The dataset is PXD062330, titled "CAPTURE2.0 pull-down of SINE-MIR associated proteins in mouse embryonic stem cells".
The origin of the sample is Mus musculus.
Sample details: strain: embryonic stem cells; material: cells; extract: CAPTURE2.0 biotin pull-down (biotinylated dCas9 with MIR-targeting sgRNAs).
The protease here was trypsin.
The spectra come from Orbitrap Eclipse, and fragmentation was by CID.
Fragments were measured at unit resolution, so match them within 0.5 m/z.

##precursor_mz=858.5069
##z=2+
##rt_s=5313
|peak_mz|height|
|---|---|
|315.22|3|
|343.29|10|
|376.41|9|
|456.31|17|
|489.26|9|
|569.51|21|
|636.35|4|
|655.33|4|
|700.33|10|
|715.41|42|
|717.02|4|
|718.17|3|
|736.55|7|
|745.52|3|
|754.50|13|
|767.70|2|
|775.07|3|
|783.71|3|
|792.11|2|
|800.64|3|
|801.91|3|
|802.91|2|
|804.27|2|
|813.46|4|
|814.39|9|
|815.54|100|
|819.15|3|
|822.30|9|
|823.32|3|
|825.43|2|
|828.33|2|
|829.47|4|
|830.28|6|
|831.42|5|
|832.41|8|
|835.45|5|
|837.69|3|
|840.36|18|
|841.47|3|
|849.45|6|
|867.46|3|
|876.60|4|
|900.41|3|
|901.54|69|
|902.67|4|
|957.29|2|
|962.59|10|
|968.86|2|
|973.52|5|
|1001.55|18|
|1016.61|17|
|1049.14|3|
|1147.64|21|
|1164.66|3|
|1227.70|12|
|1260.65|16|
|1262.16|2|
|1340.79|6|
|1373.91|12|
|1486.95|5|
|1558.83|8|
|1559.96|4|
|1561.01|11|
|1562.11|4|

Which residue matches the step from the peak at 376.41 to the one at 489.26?
The residue mass of leucine or isoleucine (L/I) is 113.08, which matches the gap of 112.85.

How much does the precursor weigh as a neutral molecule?
From (m/z − 1.00728) × 2 we get 1714.999 Da.

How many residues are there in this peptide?
A total of 10 residues.

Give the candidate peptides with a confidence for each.
[+229.1629]-LLLMDWPELK[+229.1629] - 0.99

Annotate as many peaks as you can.
315.22 (a(1)) | 343.29 (b(1)) | 376.41 (y(1)) | 456.31 (b(2)) | 489.26 (y(2)) | 569.51 (b(3)) | 700.33 (b(4)) | 715.41 (y(4)) | 815.54 (b(5)) | 901.54 (y(5)) | 902.67 (y(5) M+1) | 973.52 (a(6)) | 1001.55 (b(6)) | 1016.61 (y(6)) | 1147.64 (y(7)) | 1227.70 (b(8)) | 1260.65 (y(8)) | 1340.79 (b(9)) | 1373.91 (y(9))

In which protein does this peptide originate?
Structural maintenance of chromosomes flexible hinge domain-containing protein 1 (Smchd1, Q6P5D8), residues 1258 to 1267.

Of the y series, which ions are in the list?
y1, y2, y4, y5, y6, y7, y8 and y9.

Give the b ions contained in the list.
b1, b2, b3, b4, b5, b6, b8 and b9.